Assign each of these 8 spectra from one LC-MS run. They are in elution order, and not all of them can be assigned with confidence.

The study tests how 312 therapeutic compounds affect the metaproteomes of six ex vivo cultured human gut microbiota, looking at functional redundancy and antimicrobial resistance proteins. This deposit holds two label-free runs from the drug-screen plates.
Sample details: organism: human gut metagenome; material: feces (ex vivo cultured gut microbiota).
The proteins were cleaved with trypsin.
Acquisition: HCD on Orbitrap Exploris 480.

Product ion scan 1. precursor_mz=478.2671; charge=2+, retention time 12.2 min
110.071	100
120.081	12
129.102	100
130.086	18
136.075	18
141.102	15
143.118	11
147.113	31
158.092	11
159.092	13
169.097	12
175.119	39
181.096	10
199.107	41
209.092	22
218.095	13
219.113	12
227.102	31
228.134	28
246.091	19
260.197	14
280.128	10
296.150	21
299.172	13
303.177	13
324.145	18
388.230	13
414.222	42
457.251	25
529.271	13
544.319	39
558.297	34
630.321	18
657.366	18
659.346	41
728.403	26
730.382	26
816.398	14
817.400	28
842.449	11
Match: LNAVTPGQR, firm
PTMs: none
Marked peaks: y1-NH3 (158.092) | y1 (175.119) | b2 (228.134) | b3 (299.172) | y2 (303.177) | y4 (457.251) | y5 (558.297) | y6 (657.366) | y7 (728.403) | y8 (842.449)

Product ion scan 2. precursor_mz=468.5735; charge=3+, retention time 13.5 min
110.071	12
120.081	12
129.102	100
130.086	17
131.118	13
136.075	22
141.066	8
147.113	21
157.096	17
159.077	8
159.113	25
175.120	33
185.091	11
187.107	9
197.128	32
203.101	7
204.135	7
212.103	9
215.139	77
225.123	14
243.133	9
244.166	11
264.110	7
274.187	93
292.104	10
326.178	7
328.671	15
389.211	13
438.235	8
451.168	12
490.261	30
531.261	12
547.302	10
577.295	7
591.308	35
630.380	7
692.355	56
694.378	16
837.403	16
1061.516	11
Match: GVSVGGGTEERVEK, tentative
Marked peaks: a2 (129.102) | y1-NH3 (130.086) | y1 (147.113) | b2 (157.096) | y10++ (531.261) | y10 (1061.516)

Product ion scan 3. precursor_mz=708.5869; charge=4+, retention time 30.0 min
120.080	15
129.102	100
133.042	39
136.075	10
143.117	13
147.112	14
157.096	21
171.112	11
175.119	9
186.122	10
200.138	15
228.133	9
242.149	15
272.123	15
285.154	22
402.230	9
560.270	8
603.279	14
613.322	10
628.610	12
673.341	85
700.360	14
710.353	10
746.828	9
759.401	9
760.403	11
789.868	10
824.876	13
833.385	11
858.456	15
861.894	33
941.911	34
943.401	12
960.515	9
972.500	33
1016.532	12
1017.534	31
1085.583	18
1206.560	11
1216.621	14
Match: GVDANLIQTEGRGEADPVVDC(cam)PNPSAK with a sodium ion in place of a proton (+21.982 Da) (unlocalised), tentative
Marked peaks: a2 (129.102) | immonium C(cam) (133.042) | y1 (147.112) | b2 (157.096) | y2-H2O (200.138) | b3 (272.123) | y4 (402.230) | y11++ (603.279) | y6 (613.322)

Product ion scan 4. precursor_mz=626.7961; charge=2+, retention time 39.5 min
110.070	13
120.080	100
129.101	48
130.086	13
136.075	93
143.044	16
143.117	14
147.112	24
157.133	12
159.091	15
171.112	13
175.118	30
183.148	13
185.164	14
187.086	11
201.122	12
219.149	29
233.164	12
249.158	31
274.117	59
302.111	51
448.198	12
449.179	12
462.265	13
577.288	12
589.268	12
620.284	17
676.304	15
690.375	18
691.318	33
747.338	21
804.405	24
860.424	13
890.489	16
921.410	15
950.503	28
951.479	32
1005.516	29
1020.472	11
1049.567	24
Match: unassigned

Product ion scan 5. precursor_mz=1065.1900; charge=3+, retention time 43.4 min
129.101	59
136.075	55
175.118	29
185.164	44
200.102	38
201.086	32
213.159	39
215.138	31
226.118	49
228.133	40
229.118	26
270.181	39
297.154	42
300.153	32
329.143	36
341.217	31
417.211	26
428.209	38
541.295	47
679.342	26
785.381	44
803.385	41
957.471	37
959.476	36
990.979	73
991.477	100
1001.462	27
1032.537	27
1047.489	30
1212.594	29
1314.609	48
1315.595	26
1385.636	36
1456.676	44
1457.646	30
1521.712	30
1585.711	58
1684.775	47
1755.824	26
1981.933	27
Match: LVGAAEVAGTDIDPQAVEAAGDNALM(ox)NHVEAK via the M+1 peak, good
PTMs: oxidation on M26
Marked peaks: y1-H2O (129.101) | a2 (185.164) | GAA internal (200.102) | b2 (213.159) | VGA internal (228.133) | b3 (270.181) | PQA internal (297.154) | AEV internal (300.153) | GAAE internal (329.143) | b4 (341.217) | QAVE internal (428.209) | b6 (541.295) | y6-H2O (679.342) | y8 (957.471) | y19++ (990.979) | y19++ M+1 (991.477) | b13 (1212.594) | y12 (1314.609) | y13 (1385.636) | y14 (1456.676) | y15-CH4SO (1521.712) | y15 (1585.711) | y16 (1684.775) | y17 (1755.824)

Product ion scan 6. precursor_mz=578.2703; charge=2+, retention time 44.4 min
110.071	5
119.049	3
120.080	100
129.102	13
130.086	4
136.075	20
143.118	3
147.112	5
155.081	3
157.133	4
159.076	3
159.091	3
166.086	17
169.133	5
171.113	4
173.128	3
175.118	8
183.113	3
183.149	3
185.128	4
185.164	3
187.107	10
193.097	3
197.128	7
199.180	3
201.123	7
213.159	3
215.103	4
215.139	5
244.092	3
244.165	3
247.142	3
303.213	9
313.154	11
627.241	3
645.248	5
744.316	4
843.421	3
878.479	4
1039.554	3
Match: TGAQDGDVVFF, firm
PTMs: none
Marked peaks: immonium F (120.080) | b2 (159.076) | y1 (166.086) | DV-CO internal (187.107) | DV internal (215.103) | QD internal (244.092) | VF internal (247.142) | y2 (313.154) | b7-H2O (627.241) | b7 (645.248) | b8 (744.316)

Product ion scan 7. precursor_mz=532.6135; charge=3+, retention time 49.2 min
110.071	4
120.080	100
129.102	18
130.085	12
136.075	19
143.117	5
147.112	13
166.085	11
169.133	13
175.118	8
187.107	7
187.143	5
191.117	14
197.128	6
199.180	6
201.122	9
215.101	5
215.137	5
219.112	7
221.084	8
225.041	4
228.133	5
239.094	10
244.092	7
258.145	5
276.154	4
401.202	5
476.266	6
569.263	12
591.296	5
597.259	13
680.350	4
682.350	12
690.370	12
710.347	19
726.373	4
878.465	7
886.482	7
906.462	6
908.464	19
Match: FAENLLPVVDSLEK + a sodium ion in place of a proton (+21.982 Da) (site open), good
Marked peaks: immonium F (120.080) | y1-H2O (129.102) | y1-NH3 (130.085) | y1 (147.112) | PV-CO internal (169.133) | VD-CO internal (187.107) | a2 (191.117) | PV internal (197.128) | SL internal (201.122) | VD internal (215.101) | b2 (219.112) | NL internal (228.133) | y2-H2O (258.145) | y2 (276.154) | VVDS internal (401.202) | y4 (476.266) | a5 (569.263) | y5 (591.296) | b5 (597.259) | y12-H2O++ (680.350) | a6 (682.350) | y6 (690.370) | b6 (710.347) | a8 (878.465) | y8 (886.482) | b8 (906.462)

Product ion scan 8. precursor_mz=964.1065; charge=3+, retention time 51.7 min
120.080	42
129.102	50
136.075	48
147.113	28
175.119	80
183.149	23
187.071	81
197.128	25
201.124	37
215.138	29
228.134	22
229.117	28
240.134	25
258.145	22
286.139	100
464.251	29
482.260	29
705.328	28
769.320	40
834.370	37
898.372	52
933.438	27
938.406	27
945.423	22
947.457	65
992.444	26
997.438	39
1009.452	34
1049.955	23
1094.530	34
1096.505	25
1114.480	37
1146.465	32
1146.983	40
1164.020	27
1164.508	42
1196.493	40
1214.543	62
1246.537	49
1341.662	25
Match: EGVITVEDGTGLEDELDVVEGM(ox)QFDR with a sodium ion in place of a proton (+21.982 Da) (unlocalised), tentative
Marked peaks: immonium F (120.080) | y1 (175.119) | b2 (187.071) | IT-H2O internal (197.128) | TV internal (201.124) | IT internal (215.138) | VE internal (229.117) | a3 (258.145) | b3 (286.139) | b5-H2O (482.260) | y6-CH4SO (705.328) | y6 (769.320) | y7-CH4SO (834.370) | y7 (898.372) | y8-CH4SO (933.438) | y8 (997.438) | y9 (1096.505) | y22-CH4SO++ (1214.543) | y22++ (1246.537)